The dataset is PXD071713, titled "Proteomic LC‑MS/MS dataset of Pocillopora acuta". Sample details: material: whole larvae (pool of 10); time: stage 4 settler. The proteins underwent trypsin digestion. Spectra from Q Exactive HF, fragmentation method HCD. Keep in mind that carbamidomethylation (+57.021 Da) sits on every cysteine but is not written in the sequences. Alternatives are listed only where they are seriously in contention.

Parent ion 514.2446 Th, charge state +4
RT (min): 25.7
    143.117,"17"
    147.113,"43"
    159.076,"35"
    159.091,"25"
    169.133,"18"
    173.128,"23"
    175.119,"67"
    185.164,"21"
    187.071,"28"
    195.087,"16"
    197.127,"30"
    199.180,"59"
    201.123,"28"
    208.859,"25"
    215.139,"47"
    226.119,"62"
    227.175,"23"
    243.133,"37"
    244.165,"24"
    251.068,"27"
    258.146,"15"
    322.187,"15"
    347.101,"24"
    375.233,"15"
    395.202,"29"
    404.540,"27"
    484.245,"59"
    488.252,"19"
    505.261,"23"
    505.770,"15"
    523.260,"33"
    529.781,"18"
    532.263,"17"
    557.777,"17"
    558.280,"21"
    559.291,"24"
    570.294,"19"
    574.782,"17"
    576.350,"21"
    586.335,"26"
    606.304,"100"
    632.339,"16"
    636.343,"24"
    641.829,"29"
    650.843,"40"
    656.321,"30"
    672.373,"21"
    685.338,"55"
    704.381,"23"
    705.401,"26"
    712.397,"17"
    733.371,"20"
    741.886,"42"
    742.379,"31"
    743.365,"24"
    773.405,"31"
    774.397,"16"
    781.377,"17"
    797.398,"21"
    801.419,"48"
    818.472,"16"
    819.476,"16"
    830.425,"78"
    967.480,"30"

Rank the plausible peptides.
ADCPQLSAPFHGHIQGYR
Posterior probability: 0.99

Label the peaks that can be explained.
a2+ 159.076
y1+ 175.119
b2+ 187.071
b3+ 347.101
y3+ 395.202
y10+++ 404.540
y8++ 484.245
y4+ 523.260
y9++ 557.777
y9++ M+1 558.280
y10++ 606.304
y5+ 636.343
y11++ 641.829
y12++ 685.338
y13-NH3++ 733.371
y13++ 741.886
y6+ 773.405
y14-NH3++ 797.398
y7+ 830.425
y8+ 967.480

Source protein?
Sushi, von Willebrand factor type A, EGF and pentraxin domain-containing protein 1 (pdam_00018331, A0A3M6TIX2, Pocillopora damicornis), residues 2144 to 2161.

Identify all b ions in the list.
b2 and b3.

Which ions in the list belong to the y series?
y1, y3, y4, y5, y6, y7, y8, y9, y10, y11, y12 and y13.

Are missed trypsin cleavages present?
No missed sites.